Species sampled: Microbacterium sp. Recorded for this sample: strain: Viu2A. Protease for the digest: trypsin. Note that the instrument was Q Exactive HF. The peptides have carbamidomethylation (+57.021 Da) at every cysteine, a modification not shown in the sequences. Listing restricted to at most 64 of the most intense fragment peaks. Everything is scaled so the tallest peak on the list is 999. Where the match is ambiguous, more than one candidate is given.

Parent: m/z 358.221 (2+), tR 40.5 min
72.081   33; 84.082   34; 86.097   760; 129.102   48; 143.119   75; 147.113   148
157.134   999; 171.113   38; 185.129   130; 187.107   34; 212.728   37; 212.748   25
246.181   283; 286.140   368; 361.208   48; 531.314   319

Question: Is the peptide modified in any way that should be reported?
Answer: The answer is no.

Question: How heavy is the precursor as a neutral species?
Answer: 714.427 Da, which is the difference m/z − 1.00728 multiplied by 2.

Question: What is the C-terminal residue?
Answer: Lysine (K).

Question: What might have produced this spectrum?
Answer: AIGIDVK 95%

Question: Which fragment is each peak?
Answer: y1 147.113, y2 246.181, y3 361.208, y5 531.314, b2 185.129, y1-H2O 129.102, a2 157.134, int IG-CO 143.119, int IG 171.113, int GID 286.140, imm(V) 72.081, imm(K-NH3) 84.082, imm(L/I) 86.097

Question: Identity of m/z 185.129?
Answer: That peak, m/z 185.129, is b2: the first 2 residues (AI), charge 1+.

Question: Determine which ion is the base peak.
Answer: Assignment for m/z 157.134: a2, i.e. the first 2 residues (AI), charge 1+, minus CO.

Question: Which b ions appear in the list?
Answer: b2.

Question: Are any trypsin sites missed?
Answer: Zero missed sites.